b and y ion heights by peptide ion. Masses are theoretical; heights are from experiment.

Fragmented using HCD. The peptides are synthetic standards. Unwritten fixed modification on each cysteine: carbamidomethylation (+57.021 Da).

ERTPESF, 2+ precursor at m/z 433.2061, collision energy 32
166.086 (100%) [y1]
253.118 (44%) [y2]
286.151 (12%) [b2]
387.199 (22%) [b3]
484.251 (6%) [b4]
613.294 (78%) [b5]
700.326 (34%) [b6]

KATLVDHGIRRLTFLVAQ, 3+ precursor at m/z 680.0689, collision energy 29
147.076 (54%) [y1]
200.139 (9%) [b2]
218.114 (17%) [y2]
301.187 (2%) [b3]
628.366 (17%) [b6]
637.391 (4%) [y11²⁺]
705.920 (100%) [y12²⁺]
763.434 (7%) [y13²⁺]
812.968 (15%) [y14²⁺]
861.512 (7%) [b15²⁺]
869.510 (15%) [y15²⁺]
911.047 (22%) [b16²⁺]
920.034 (63%) [y16²⁺]
946.565 (26%) [b17²⁺]
947.567 (11%) [y8]
955.552 (70%) [y17²⁺]

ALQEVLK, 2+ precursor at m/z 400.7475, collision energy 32
147.113 (36%) [y1]
185.128 (36%) [b2]
260.197 (42%) [y2]
359.265 (30%) [y3]
365.229 (11%) [y6²⁺]
488.308 (37%) [y4]
616.366 (100%) [y5]
729.451 (27%) [y6]

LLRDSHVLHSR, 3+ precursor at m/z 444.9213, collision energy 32
175.119 (15%) [y1]
200.109 (12%) [y3²⁺]
227.175 (1%) [b2]
256.651 (9%) [y4²⁺]
262.151 (16%) [y2]
306.185 (6%) [y5²⁺]
361.701 (55%) [b6²⁺]
374.714 (4%) [y6²⁺]
383.277 (2%) [b3]
399.210 (57%) [y3]
411.235 (13%) [b7²⁺]
418.230 (10%) [y7²⁺]
475.744 (1%) [y8²⁺]
498.303 (21%) [b4]
512.294 (100%) [y4]
536.307 (2%) [b9²⁺]
553.794 (2%) [y9²⁺]
585.336 (14%) [b5]
610.336 (7%) [y10²⁺]
611.362 (37%) [y5]
722.394 (58%) [b6]
821.463 (5%) [b7]
934.547 (4%) [b8]

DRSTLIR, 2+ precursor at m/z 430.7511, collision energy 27
175.119 (22%) [y1]
272.135 (3%) [b2]
288.203 (2%) [y2]
373.238 (100%) [y6²⁺]
401.287 (3%) [y3]
460.215 (2%) [b4]
502.335 (4%) [y4]
573.299 (13%) [b5]
589.367 (17%) [y5]
686.383 (17%) [b6]

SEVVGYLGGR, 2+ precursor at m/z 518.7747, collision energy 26
217.082 (66%) [b2]
232.140 (1%) [y2]
289.162 (10%) [y3]
316.150 (53%) [b3]
361.203 (1%) [y7²⁺]
402.246 (12%) [y4]
410.737 (5%) [y8²⁺]
415.219 (8%) [b4]
472.240 (2%) [b5]
565.309 (14%) [y5]
622.331 (100%) [y6]
635.304 (2%) [b6]
721.399 (72%) [y7]
820.468 (33%) [y8]

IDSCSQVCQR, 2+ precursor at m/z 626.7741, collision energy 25
175.119 (18%) [y1]
229.118 (62%) [b2]
303.178 (15%) [y2]
316.150 (16%) [b3]
463.208 (84%) [y3]
469.203 (20%) [y7²⁺]
476.181 (10%) [b4]
512.719 (69%) [y8²⁺]
562.277 (60%) [y4]
570.232 (16%) [y9²⁺]
690.335 (27%) [y5]
691.272 (10%) [b6]
777.367 (100%) [y6]
790.340 (18%) [b7]
937.398 (28%) [y7]
1024.430 (65%) [y8]
1139.457 (37%) [y9]

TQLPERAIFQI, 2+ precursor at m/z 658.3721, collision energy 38
132.102 (6%) [y1]
230.114 (100%) [b2]
260.160 (4%) [y2]
343.198 (5%) [b3]
725.394 (6%) [b6]
747.451 (6%) [y6]
796.431 (9%) [b7]
876.494 (3%) [y7]
909.515 (12%) [b8]
973.547 (91%) [y8]
1056.584 (11%) [b9]
1086.631 (27%) [y9]
1184.642 (2%) [b10]